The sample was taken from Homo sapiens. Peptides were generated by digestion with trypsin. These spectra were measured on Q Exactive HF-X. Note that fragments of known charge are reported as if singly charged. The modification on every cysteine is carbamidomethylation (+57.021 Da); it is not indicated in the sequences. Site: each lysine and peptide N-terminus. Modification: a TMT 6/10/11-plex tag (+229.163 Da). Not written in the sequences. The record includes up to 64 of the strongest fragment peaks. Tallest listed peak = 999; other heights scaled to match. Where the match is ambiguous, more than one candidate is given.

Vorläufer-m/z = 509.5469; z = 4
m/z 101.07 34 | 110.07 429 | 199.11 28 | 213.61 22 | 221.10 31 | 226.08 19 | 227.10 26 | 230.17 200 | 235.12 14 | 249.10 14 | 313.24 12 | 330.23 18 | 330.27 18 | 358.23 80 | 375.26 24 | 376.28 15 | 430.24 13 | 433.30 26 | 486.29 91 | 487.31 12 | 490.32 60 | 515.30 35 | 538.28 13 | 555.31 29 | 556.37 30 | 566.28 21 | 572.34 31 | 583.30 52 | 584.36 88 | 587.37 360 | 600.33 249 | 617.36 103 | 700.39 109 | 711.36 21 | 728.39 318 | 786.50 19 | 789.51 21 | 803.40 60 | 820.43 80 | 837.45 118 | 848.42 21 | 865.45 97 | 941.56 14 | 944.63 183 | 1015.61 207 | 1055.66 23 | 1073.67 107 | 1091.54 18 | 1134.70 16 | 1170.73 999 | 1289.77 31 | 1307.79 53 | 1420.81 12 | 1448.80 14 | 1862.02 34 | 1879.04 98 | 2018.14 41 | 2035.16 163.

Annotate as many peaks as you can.
376.28 (y1), 433.30 (y2), 490.32 (y3), 587.37 (y4), 944.63 (y5), 1073.67 (y6), 1170.73 (y7), 1307.79 (y8), 358.23 (b1), 486.29 (b2), 600.33 (b3), 728.39 (b4), 865.45 (b5), 1091.54 (b7), 1448.80 (b8), 1055.66 (y6-H2O), 1289.77 (y8-H2O), 583.30 (b3-NH3), 711.36 (b4-NH3), 848.42 (b5-NH3), 330.23 (a1), 572.34 (a3), 700.39 (a4), 837.45 (a5), 1420.81 (a8), 2035.16 (parent), 199.11 (int(PE-CO)), 227.10 (int(PE)), 235.12 (int(HP)), 487.31 (int(EK)), 584.36 (int(PEK)), 101.07 (immonium Q), 110.07 (immonium H), 230.17 (cleaved tag)

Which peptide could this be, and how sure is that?
- QQNQHPEKPGGK (0.99)

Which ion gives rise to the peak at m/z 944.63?
m/z 944.63 is identified as y5, representing the last 5 residues (KPGGK), charge 1+.

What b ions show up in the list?
b1, b2, b3, b4, b5, b7 and b8.

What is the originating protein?
Pericentriolar material 1 protein (PCM1, Q15154), residues 1085 to 1096.

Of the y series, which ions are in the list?
y1, y2, y3, y4, y5, y6, y7 and y8.